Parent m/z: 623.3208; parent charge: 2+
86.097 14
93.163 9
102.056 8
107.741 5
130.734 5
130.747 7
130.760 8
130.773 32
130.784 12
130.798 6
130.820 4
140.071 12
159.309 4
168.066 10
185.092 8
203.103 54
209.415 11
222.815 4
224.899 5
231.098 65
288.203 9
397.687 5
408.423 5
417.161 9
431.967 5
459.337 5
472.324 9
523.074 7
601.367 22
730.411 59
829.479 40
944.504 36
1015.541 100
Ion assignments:
y2	288.203
y4	472.324
y5	601.367
y6	730.411
y7	829.479
y8	944.504
y9	1015.541
b2	231.098
b4	417.161
a2	203.103
imm L/I	86.097
imm E	102.056
Ranking:
  TEADVEEALRL [very high]
Calculated mass: 1244.6248 Da; Intensity explained: 72%; Bond coverage: 7 of 10; Source protein: DNA replication licensing factor MCM5 (MCM5, P33992); Position in protein: 633-643

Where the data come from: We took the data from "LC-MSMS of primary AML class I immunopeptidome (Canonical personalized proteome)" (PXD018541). Species: Homo sapiens. Was there a digestion step? No, the peptides were measured without protease treatment. MS used: Q Exactive HF.